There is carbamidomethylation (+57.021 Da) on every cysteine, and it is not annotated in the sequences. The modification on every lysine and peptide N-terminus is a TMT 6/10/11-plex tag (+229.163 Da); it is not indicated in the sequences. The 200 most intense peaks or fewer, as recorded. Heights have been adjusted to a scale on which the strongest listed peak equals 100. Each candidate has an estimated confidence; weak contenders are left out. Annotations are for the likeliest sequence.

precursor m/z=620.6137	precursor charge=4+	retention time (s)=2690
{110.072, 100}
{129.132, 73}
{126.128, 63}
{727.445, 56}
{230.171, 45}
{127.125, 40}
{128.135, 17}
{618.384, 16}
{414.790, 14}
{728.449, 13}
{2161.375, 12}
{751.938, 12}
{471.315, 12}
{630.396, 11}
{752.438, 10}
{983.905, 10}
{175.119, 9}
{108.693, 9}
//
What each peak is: 110.07 H immonium | 126.13 reporter ion | 127.13 reporter ion | 128.14 reporter ion | 129.13 reporter ion | 175.12 y1 | 230.17 intact tag | 414.79 b3++ | 471.32 b2 | 618.38 int(KPY) | 630.40 y5 | 727.45 y6 | 728.45 y6 M+1 | 751.94 b9++ | 752.44 b9++ M+1
Putative peptide: QLKPYVEEGLHPQTIIR
Match confidence: high, 90%
Modifications: only the fixed ones
Elemental formula: C108[13C]8H189N27[15N]2O30
Monoisotopic mass: 2478.4364 Da
Share of listed intensity explained: 94%
Bond coverage: 6 of 16
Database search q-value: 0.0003
From protein: T-complex protein 1 subunit eta (cct7, Q8JHG7)
Species: Danio rerio
Measured neutral mass: 2478.426 Da
Order taken from the database: Q1-L2, P4-G9, L10-H11, Q13-I16

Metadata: The sample is from Danio rerio. Sample details: material: testis; time: 21 days exposure. Enzyme used for proteolysis: trypsin. What were the spectra measured on? Q Exactive.